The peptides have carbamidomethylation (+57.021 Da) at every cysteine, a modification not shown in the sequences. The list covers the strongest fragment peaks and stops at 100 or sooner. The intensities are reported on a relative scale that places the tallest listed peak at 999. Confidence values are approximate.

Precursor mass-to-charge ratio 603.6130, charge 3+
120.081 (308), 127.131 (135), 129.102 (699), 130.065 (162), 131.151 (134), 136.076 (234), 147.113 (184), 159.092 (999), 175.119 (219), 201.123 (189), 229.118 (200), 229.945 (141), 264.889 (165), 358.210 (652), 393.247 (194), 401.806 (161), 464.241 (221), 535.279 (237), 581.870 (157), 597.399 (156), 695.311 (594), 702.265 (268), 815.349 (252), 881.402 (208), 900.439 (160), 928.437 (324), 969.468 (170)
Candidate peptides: {"EGREDDLLWCATTSR": "high"}
Formula: C74H117N23O28S | Monoisotopic mass: 1807.8159 Da | Error: +0.7 ppm | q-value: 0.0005 | Observed mass: 1807.817 Da | Residues whose order the peaks leave open: E1-D6, T12-S14
Fragment ions: imm(W) = 159.092 | y6 = 695.311 | b8 = 928.437 | b6 = 702.265 | b7 = 815.349 | y5 = 535.279 | y4 = 464.241 | y1 = 175.119 | y7 = 881.402 | internal DL = 229.118 | internal DL-CO = 201.123 | a8 = 900.439

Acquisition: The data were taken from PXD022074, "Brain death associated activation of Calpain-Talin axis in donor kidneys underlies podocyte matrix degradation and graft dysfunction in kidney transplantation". organism=Homo sapiens. Experimental condition: run type: fraction series; material: kidney cortex biopsy, pooled; fraction: gel slice 05. Proteolysis was carried out with trypsin. Mass spectrometer used: Q Exactive HF.